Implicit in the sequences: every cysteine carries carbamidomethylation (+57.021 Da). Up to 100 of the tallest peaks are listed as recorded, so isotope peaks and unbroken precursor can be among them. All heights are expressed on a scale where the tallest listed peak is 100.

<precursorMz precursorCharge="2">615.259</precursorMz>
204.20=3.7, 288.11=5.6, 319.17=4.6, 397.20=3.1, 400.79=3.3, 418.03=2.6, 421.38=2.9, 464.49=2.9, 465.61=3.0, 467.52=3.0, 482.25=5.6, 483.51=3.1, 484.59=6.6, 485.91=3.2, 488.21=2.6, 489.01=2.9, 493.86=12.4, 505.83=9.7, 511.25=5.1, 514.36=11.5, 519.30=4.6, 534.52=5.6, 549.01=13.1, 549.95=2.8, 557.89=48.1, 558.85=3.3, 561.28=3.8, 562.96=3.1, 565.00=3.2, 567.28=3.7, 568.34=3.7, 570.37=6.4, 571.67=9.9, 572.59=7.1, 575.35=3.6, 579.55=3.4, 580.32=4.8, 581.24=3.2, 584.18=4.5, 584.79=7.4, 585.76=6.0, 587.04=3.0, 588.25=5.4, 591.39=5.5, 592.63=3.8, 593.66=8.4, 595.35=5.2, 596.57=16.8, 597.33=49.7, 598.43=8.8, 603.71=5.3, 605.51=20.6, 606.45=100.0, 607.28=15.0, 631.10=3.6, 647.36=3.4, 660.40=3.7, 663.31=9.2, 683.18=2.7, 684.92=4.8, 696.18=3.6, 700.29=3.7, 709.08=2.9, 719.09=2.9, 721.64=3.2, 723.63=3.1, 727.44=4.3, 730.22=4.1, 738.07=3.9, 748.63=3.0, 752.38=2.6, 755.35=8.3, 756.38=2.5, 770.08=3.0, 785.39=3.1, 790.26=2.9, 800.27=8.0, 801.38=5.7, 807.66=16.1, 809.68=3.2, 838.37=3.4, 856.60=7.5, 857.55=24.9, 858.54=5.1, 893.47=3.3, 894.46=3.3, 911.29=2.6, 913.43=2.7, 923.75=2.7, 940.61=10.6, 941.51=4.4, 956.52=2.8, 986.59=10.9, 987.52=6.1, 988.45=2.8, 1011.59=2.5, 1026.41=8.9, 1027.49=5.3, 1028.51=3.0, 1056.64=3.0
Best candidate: SDNGTCLYDGK [almost certain]
Modified residues: only the fixed ones; Formula: C49H76N14O21S; Share of listed intensity explained: 24%; Bond coverage: 8 of 10; Protein match: Ribulose bisphosphate carboxylase/oxygenase activase, chloroplastic (KP509_28G002100, A0A8T2RAF7); Neutral mass: 1228.503 Da
Peak labels: 204.20 (y2); 319.17 (y3); 482.25 (y4); 595.35 (y5); 755.35 (y6); 913.43 (y8); 514.36 (y9 2+); 571.67 (y10 2+); 911.29 (b8); 1026.41 (b9); 838.37 (y7-H2O); 893.47 (b8-H2O); 606.45 (precursor-H2O 2+); 756.38 (y6 M+1)

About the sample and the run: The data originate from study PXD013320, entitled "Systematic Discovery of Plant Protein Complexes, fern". Sample origin: Ceratopteris richardii. Sample conditions: run type: fraction series; material: frond extract; extract: native extract, size exclusion chromatography. Peptides were generated by digestion with trypsin. Mass spectrometer: Orbitrap Fusion. Fragment m/z values are accurate only to about 0.5.